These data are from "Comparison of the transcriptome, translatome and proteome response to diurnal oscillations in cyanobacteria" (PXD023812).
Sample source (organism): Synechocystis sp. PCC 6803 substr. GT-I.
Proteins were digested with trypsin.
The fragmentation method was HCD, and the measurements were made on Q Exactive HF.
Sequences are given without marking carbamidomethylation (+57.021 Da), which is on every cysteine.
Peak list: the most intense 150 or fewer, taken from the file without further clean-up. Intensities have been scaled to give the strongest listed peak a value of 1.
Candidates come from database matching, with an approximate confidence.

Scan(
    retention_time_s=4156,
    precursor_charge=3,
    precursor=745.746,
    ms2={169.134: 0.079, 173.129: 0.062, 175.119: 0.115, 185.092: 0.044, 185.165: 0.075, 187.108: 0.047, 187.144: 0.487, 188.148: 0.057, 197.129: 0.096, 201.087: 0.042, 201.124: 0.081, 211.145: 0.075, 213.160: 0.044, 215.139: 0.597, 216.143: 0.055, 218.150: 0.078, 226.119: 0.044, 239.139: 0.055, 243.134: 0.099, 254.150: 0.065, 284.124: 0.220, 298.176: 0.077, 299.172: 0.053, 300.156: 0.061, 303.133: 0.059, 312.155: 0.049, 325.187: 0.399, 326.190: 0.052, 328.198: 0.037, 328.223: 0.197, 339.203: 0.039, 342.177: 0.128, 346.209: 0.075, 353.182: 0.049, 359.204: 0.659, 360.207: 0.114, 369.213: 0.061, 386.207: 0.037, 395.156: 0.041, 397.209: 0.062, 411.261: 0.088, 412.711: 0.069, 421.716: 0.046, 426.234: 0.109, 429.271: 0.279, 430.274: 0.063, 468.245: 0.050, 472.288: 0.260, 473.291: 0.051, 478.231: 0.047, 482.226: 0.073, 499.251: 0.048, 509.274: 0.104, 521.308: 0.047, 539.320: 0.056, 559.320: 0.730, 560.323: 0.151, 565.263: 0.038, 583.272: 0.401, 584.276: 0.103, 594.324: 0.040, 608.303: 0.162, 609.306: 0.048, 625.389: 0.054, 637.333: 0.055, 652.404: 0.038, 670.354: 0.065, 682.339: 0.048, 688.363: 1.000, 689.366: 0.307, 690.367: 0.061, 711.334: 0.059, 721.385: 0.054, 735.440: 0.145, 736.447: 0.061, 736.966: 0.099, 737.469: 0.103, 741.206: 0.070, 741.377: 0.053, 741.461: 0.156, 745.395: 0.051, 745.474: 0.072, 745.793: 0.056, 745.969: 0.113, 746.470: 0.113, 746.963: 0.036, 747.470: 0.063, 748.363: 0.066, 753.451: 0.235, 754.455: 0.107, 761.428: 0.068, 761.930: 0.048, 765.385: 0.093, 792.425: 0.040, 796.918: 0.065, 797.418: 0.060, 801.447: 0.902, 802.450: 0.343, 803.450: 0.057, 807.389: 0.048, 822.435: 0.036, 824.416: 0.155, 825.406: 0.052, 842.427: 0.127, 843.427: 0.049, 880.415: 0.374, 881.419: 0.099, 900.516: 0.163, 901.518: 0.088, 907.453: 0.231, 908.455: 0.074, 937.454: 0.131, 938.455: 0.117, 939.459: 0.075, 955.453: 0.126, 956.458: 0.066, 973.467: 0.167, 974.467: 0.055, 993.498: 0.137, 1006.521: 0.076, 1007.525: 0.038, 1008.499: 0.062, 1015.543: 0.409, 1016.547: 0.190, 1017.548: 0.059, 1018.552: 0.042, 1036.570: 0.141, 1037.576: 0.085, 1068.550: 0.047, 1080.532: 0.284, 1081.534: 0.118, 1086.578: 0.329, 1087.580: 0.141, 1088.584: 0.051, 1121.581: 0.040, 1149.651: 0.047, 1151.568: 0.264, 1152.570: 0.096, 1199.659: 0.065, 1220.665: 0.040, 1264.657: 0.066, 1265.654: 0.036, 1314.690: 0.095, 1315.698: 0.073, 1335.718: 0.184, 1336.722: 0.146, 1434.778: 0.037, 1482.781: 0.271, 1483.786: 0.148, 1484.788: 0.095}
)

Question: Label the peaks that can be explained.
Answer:
- y6, 688.363
- y7, 801.447
- y5, 559.320
- y3, 359.204
- b2, 215.139
- a2, 187.144
- y9, 1015.543
- internal PADIAD, 583.272
- internal PVQ, 325.187
- y7 13C, 802.450
- y10, 1086.578
- y6 13C, 689.366
- b4, 429.271
- y14, 1482.781
- y4, 472.288
- b7, 753.451
- internal PAD, 284.124
- b3, 328.223
- y9 13C, 1016.547
- b13, 1335.718
- y8, 900.516
- internal PVQPAD, 608.303
- y5 13C, 560.323
- y14 13C, 1483.786
- b13 13C, 1336.722
- b7-H2O, 735.440
- b10, 1036.570
- y10 13C, 1087.580
- y3-NH3, 342.177
- y1, 175.119
- y3 13C, 360.207
- internal TPVQ, 426.234
- b7 13C, 754.455
- internal PADIAD 13C, 584.276
- internal IE, 243.134
- b2-H2O, 197.129
- y14 13C2, 1484.788
- y12, 1314.690
- y8 13C, 901.518
- b4-H2O, 411.261
- b10 13C, 1037.576
- internal SL, 201.124
- internal TPV, 298.176
- internal LP, 211.145
- internal VI-CO, 185.165
- y12 13C, 1315.698
- y11, 1199.659
- y15-H2O^2, 796.918
- y6-H2O, 670.354
- b4 13C, 430.274
- internal SL-CO, 173.129
- internal PADI, 397.209
- y6 13C2, 690.367
- internal ADI, 300.156
- b7-H2O 13C, 736.447
- y15-H2O^2 13C, 797.418
- y9 13C2, 1017.548
- y7 13C2, 803.450
- a2 13C, 188.148
- b2 13C, 216.143
- b6, 625.389
- internal PVQ 13C, 326.190
- y10 13C2, 1088.584
- y4 13C, 473.291
- internal PADIA, 468.245
- internal PVQPAD 13C, 609.306
- b11, 1149.651
- internal VI, 213.160
- internal PS, 185.092
- internal QP, 226.119
- y9 13C3, 1018.552
- b14, 1434.778

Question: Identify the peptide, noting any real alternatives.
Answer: TILTPVQPADIADVIESLPSR (high)

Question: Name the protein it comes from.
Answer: Magnesium transporter MgtE (mgtE, P73368), residues 39 to 59.

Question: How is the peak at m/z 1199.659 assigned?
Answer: What appears at m/z 1199.659 is y11, namely the last 11 residues (IADVIESLPSR), charge 1+.

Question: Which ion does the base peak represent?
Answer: For m/z 688.363, the assignment is y6: the last 6 residues (ESLPSR), charge 1+.